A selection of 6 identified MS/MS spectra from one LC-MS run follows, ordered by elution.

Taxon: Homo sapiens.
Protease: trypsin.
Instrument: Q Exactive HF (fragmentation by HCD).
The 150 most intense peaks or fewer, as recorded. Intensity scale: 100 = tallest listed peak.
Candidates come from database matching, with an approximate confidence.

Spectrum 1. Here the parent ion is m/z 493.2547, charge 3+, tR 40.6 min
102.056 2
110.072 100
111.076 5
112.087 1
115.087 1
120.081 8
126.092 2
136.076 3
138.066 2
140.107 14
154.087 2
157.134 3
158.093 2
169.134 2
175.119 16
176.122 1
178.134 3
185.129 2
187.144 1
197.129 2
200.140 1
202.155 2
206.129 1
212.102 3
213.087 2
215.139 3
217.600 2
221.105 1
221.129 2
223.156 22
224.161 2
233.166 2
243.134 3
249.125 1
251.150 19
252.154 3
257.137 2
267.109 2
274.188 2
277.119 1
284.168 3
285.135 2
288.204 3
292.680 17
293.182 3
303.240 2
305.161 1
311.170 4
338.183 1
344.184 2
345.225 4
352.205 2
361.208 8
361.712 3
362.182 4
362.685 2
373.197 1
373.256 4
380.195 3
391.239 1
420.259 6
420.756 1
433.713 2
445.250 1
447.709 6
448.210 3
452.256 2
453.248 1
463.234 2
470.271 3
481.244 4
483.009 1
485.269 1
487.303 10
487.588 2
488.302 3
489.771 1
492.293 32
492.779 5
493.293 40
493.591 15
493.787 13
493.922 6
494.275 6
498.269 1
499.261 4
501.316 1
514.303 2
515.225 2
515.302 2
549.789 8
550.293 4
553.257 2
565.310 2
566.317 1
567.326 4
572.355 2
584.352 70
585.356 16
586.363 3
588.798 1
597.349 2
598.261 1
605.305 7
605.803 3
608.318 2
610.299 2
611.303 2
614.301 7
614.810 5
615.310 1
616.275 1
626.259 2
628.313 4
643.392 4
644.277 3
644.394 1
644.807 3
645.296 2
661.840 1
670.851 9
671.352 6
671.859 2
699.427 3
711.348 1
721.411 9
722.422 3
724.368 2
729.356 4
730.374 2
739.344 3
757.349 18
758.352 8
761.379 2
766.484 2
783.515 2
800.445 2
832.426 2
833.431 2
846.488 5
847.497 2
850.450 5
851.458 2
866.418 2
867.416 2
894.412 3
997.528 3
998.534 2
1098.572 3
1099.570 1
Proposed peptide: HLETFEHPNVVR, high, 99%
Explained intensity: 65% | Bond coverage: 11 of 11 | Source protein: Cyclin-dependent kinase 6 (CDK6, Q00534) | Taxon: Homo sapiens
Assigned peaks:
imm. H	110.072
y5	584.352
a2	223.156
b2	251.150
b6	757.349
y5(2+)	292.680
y5 iso1	585.356
y1	175.119
y4	487.303
y6	721.411
y11(2+)	670.851
b6 iso1	758.352
y9(2+)	549.789
imm. F	120.081
y6(2+)	361.208
y10(2+)	614.301
y10-18(2+)	605.305
b7(2+)	447.709
y11(2+) iso1	671.352
y7	850.450
imm. H iso1	111.076
b5	628.313
y9(2+) iso1	550.293
a6	729.356
b3-18	362.182
b4	481.244
y8(2+)	499.261
y3	373.256
y5-17	567.326
internal-PNV	311.170
b7(2+) iso1	448.210
y10-18(2+) iso1	605.803
internal-PN	212.102
b6-18	739.344
internal-LE	243.134
y5(2+) iso1	293.182
y5-17(2+)	284.168
y4 iso1	488.302
y8	997.528
b3	380.195
internal-LE-28	215.139
y4-17	470.271
y9	1098.572
b7	894.412
y5 iso2	586.363
b2 iso1	252.154
y6(2+) iso1	361.712
internal-EH	267.109
y2	274.188
b5-18	610.299
imm. E	102.056
b9(2+)	553.257
y7 iso1	851.458
y1-17	158.093
y8 iso1	998.534
b4-18	463.234
internal-LET	344.184
a7	866.418
precursor-17(3+)	487.588
a2 iso1	224.161
internal-TFEH	515.225
internal-TF-28	221.129
y11(2+) iso2	671.859
a7 iso1	867.416
b5-18 iso1	611.303
y9 iso1	1099.570
y11-18(2+)	661.840
internal-TF	249.125
y1 iso1	176.122
internal-FE	277.119
a4	453.248
imm. R-17	112.087

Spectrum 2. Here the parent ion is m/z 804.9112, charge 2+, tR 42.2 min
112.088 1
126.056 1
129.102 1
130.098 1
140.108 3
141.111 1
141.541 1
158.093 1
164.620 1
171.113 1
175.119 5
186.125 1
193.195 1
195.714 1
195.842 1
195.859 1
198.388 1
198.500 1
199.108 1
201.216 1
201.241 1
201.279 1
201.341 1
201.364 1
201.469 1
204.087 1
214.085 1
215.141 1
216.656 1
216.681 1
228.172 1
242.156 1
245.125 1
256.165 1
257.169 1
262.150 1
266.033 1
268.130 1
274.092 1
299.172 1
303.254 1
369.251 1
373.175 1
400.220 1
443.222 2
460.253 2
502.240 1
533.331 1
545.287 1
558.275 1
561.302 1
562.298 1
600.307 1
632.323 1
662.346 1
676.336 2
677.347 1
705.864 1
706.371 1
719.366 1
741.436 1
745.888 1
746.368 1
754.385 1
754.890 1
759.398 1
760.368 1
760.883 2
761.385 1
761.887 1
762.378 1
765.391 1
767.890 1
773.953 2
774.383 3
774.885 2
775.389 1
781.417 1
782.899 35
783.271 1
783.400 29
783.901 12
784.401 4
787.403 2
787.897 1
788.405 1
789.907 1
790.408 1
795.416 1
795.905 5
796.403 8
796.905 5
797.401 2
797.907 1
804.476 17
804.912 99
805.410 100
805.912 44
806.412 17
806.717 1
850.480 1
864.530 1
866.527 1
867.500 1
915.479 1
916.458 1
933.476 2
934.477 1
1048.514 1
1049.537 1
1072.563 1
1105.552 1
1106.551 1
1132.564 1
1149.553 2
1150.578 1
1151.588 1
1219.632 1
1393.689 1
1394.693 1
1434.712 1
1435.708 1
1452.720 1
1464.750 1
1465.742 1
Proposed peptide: TPSSFRQPFTPTSR, high, 99%
Explained intensity: 68% | Bond coverage: 10 of 13 | Source protein: Nuclear pore complex protein Nup107 (NUP107, P57740) | Taxon: Homo sapiens
Assigned peaks:
precursor(2+) iso1	805.410
precursor(2+)	804.912
precursor(2+) iso2	805.912
precursor(2+) iso3	806.412
precursor-17(2+)	796.403
precursor-17(2+) iso1	796.905
precursor-18(2+)	795.905
y1	175.119
precursor-17(2+) iso2	797.401
y7-18	787.403
b10	1149.553
y8	933.476
y4-17	443.222
y4	460.253
b6	676.336
y13(2+) iso1	754.890
y7-18 iso1	788.405
y13(2+)	754.385
b2	199.108
y8 iso1	934.477
b13	1434.712
precursor-17(2+) iso3	797.907
b9	1048.514
y9-17	1072.563
y11(2+)	662.346
y2-17	245.125
y12-17	1393.689
y13-17(2+)	745.888
a2	171.113
y8-17	916.458
y1-17	158.093
b10-17	1132.564
y12-17 iso1	1394.693
y5	561.302
y12(2+) iso1	706.371
b13 iso1	1435.708
y10-17	1219.632
y9(2+)	545.287
b3-18	268.130
y2	262.150
imm. R-17	112.088
y8-18	915.479
y12(2+)	705.864
b4	373.175

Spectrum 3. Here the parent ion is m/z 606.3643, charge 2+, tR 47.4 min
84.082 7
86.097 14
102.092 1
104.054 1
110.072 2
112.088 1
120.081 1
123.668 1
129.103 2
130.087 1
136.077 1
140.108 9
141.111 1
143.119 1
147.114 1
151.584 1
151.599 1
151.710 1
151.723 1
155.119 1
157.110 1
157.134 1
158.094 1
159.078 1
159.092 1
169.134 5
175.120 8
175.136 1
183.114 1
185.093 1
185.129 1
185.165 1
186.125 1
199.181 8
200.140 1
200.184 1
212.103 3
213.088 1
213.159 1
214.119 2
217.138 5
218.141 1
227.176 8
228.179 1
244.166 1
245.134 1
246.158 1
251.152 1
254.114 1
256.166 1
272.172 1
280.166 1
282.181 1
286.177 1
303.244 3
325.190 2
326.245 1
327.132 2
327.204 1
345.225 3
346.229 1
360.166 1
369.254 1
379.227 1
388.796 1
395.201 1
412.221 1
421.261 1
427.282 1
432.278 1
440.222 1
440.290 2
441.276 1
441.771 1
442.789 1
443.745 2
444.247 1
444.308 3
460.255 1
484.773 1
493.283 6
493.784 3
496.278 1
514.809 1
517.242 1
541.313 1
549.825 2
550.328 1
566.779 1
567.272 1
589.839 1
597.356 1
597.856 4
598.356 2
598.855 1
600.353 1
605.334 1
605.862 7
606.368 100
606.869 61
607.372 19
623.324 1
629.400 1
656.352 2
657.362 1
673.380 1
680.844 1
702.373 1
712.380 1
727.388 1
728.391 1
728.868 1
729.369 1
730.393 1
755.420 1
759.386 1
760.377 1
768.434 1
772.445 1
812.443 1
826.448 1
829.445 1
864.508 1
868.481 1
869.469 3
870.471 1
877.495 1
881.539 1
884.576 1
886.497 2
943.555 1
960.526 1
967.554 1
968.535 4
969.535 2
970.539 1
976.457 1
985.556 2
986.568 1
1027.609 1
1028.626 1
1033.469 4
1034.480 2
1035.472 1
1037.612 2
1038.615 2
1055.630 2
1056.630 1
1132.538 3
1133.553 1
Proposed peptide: LIVNVNDLRR, high, 99%
Explained intensity: 70% | Bond coverage: 7 of 9 | Source protein: DNA replication licensing factor MCM3 (MCM3, P25205) | Taxon: Homo sapiens
Assigned peaks:
precursor(2+)	606.368
precursor(2+) iso1	606.869
precursor(2+) iso2	607.372
imm. L/I	86.097
a2	199.181
y1	175.120
b2	227.176
y8(2+)	493.283
y8-17	968.535
precursor-17(2+)	597.856
y3	444.308
y7-17	869.469
y8(2+) iso1	493.784
y5-17	656.352
precursor-17(2+) iso1	598.356
y8	985.556
b9	1037.612
y7(2+)	443.745
y9(2+)	549.825
b4	440.290
b9 iso1	1038.615
y8-17 iso1	969.535
y7	886.497
internal-VN	214.119
imm. R-17	112.088
y9(2+) iso1	550.328
a2 iso1	200.184
y7-17 iso1	870.471
precursor-18(2+)	597.356
y8-18	967.554
y6-17	755.420
y5	673.380
y7(2+) iso1	444.247
internal-VN-28	186.125
precursor-17(2+) iso2	598.855
b7	768.434
y8 iso1	986.568
y8-17 iso2	970.539
internal-IVN	327.204
y5-17 iso1	657.362
y1-17	158.094
b3	326.245
y6	772.445
y7-18	868.481
y3-17	427.282
y8-17(2+)	484.773
b2 iso1	228.179
internal-IV-28	185.165
y1-18	157.110
internal-IV	213.159
Looks chimeric with: IMDPNIVGSEHYDVAR/3 at m/z 605.96, with b2 245.134, y2 246.158, y3 345.225, y4 460.255, y6 760.377, y8 976.457, y9 1033.469, y10 1132.538

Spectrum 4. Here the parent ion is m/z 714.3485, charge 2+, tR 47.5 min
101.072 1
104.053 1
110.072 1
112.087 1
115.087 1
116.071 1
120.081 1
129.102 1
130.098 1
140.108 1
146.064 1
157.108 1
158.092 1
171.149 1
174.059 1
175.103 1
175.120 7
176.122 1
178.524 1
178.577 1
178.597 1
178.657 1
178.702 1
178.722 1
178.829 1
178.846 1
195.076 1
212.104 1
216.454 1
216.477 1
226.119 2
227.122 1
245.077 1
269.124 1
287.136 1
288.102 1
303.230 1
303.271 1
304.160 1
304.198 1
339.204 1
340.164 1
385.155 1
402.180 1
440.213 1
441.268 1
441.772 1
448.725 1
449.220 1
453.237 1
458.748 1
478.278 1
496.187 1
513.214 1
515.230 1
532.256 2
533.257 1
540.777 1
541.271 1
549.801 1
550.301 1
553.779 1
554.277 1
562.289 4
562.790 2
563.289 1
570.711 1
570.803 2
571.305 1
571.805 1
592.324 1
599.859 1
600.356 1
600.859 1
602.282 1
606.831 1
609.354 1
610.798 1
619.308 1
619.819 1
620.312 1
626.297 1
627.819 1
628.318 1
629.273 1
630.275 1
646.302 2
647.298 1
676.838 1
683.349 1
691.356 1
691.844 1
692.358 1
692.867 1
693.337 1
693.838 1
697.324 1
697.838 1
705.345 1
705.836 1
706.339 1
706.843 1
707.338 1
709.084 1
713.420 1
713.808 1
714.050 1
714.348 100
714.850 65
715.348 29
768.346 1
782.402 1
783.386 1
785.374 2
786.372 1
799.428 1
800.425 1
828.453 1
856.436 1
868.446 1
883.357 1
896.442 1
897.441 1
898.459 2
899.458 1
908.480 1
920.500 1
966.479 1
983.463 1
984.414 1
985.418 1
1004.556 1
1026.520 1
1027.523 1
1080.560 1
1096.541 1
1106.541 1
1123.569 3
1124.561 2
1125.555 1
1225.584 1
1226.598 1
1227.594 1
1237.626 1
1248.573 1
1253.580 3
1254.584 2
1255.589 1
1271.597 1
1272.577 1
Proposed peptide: (ac)-MNPQIRNPMER, high, 99%
Explained intensity: 89% | Bond coverage: 9 of 10
Assigned peaks:
precursor(2+)	714.348
precursor(2+) iso1	714.850
precursor(2+) iso2	715.348
y1	175.120
y9-17(2+)	562.289
b10	1253.580
y9-17	1123.569
y9(2+)	570.803
y9-17(2+) iso1	562.790
y4	532.256
b10 iso1	1254.584
internal-PQ	226.119
y7-17	898.459
y6-17	785.374
y5	646.302
b7	896.442
b1	174.059
precursor-17(2+)	705.836
y10-17(2+)	619.308
precursor-18(2+)	705.345
a1	146.064
b2	288.102
precursor-17(2+) iso1	706.339
y9(2+) iso1	571.305
a10	1225.584
b6	782.402
y8-17	1026.520
y7-17 iso1	899.458
b10 iso2	1255.589
a10 iso1	1226.598
y5-17	629.273
precursor-17(2+) iso2	706.843
b7 iso1	897.441
y9-17(2+) iso2	563.289
imm. M	104.053
y6-17 iso1	786.372
b4-17	496.187
y10(2+)	627.819
imm. R-17	112.087
internal-PQI	339.204
y10(2+) iso1	628.318
b4	513.214
y4-17	515.230
y2	304.160
y2-17	287.136
y1-17	158.092
y4 iso1	533.257
internal-NPQ	340.164
y8-17 iso1	1027.523
y9(2+) iso2	571.805
b3	385.155
y1 iso1	176.122
a7	868.446
imm. Q	101.072
b5	626.297
y1-18	157.108
y5-17 iso1	630.275
b7(2+)	448.725
b7-17(2+)	440.213
a10 iso2	1227.594
internal-NP	212.104
internal-PQ iso1	227.122

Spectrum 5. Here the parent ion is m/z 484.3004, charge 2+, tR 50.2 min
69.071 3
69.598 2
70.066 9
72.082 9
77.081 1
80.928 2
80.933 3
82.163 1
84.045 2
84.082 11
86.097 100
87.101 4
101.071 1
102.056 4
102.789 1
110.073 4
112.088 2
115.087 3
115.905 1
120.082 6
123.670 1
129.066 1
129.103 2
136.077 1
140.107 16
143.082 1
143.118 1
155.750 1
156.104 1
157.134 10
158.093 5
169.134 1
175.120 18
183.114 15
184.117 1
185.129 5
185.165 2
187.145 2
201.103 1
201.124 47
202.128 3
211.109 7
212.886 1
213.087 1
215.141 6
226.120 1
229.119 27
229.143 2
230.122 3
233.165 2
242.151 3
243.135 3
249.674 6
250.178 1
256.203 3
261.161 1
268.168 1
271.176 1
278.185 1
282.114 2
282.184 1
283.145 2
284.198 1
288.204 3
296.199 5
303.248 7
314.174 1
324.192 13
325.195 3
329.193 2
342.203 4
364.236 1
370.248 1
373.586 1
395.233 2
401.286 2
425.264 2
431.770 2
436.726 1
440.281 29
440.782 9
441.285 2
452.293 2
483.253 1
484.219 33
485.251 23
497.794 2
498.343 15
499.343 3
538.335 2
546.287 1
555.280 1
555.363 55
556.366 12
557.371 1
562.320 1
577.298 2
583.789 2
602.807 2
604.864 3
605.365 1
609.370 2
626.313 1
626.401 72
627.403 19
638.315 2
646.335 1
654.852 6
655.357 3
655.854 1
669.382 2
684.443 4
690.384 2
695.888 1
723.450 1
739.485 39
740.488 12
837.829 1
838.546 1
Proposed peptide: EVIAGPLLR, high, 99%
Explained intensity: 66% | Bond coverage: 8 of 8 | Source protein: Nucleoredoxin (NXN, Q6DKJ4) | Taxon: Homo sapiens
Assigned peaks:
imm. L/I	86.097
y6	626.401
y5	555.363
a2	201.124
y7	739.485
b2	229.119
y6 iso1	627.403
y1	175.120
y4	498.343
b3-18	324.192
y5 iso1	556.366
y7 iso1	740.488
internal-IA-28	157.134
imm. P	70.066
imm. V	72.082
b2-18	211.109
y4(2+)	249.674
internal-IA	185.129
y1-17	158.093
a1	102.056
b3	342.203
imm. L/I iso1	87.101
a2 iso1	202.128
y2	288.204
b2 iso1	230.122
internal-IAG	242.151
y4 iso1	499.343
b3-18 iso1	325.195
imm. E-18	84.045
b4-18	395.233
y3	401.286
y5-17	538.335
imm. R-17	112.088
y6-17	609.370
y5 iso2	557.371
y7(2+)	370.248
y2-17	271.176
internal-AG	129.066
y8	838.546
y5(2+)	278.185
internal-GPL	268.168
y4(2+) iso1	250.178
internal-AGP	226.120
internal-AG-28	101.071
internal-VIA	284.198

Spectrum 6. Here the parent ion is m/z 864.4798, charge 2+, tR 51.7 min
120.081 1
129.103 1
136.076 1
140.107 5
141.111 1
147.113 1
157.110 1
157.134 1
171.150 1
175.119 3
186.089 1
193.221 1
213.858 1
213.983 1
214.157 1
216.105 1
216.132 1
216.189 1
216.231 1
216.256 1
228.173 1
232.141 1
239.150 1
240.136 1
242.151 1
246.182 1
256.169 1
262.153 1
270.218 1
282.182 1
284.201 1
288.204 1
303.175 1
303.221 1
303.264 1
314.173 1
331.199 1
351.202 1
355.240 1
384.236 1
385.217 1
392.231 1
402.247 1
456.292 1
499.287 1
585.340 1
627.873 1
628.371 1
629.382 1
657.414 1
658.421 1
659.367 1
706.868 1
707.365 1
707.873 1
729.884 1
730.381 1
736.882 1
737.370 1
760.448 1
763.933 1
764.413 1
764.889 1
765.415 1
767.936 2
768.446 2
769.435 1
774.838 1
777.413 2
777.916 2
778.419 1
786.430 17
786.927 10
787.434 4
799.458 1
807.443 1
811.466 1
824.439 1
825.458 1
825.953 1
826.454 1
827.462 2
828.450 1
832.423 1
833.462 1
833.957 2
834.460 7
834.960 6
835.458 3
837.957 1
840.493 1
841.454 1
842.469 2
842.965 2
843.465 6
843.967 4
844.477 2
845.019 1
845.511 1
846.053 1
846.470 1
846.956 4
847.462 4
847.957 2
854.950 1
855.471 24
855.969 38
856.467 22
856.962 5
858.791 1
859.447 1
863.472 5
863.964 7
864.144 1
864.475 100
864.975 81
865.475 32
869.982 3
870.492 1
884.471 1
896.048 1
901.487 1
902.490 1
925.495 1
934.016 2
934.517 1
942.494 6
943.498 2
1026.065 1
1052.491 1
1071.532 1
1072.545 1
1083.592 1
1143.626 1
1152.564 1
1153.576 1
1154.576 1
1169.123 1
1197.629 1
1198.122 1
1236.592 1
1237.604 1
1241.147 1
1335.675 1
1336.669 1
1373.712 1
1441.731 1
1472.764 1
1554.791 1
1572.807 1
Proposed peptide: VRVTELEDEVRNLR, fairly high, 90%
Explained intensity: 68% | Bond coverage: 10 of 13 | Source protein: WD repeat-containing protein 18 (WDR18, Q9BV38) | Taxon: Homo sapiens
Assigned peaks:
precursor(2+)	864.475
precursor(2+) iso1	864.975
precursor-17(2+)	855.969
precursor(2+) iso2	865.475
precursor-18(2+)	855.471
precursor-17(2+) iso1	856.467
b8	942.494
precursor-17(2+) iso2	856.962
y1	175.119
b8 iso1	943.498
b13(2+)	777.413
b13(2+) iso1	777.916
b7	827.462
b9	1071.532
b2-17	239.150
b5	585.340
b10-17	1153.576
y7	901.487
y5	657.414
y2	288.204
y7-17	884.471
b13(2+) iso2	778.419
y12	1472.764
y9	1143.626
b3	355.240
y3-17	385.217
y6-17	769.435
b10-17 iso1	1154.576
y12(2+)	736.882
y3	402.247
y7 iso1	902.490
y11	1373.712
b4	456.292
y1-18	157.110
y5 iso1	658.421
y3-18	384.236